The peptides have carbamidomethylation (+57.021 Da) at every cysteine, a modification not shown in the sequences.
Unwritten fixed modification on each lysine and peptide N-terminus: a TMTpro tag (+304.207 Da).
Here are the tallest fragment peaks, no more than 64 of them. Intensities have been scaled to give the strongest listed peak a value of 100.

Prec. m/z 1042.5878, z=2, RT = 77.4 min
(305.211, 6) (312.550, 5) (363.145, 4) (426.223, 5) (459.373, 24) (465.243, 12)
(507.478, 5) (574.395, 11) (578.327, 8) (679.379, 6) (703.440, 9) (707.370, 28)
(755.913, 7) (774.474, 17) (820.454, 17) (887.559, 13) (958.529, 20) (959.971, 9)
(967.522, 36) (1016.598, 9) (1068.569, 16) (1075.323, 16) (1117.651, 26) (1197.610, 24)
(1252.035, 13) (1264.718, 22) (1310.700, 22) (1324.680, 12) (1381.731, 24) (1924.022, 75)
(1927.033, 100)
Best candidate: YDDIRTELPPEK
Match probability: 0.40
Marked peaks:
- y4, 774.474
- y5, 887.559
- b5, 967.522
- y6, 1016.598
- b6, 1068.569
- y7, 1117.651
- b7, 1197.610
- b8, 1310.700

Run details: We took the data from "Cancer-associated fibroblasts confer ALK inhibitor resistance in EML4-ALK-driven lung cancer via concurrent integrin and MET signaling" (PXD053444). The sample was sourced from Homo sapiens. Experimental condition: run type: fraction series; extract: whole proteome (no phospho-enrichment); tmt channels: vehicle (DMSO) or ALK inhibitor (AL1), monoculture or coculture with fibroblasts, 4 replicates each; fraction: 14. enzyme=trypsin. The instrument was Q Exactive.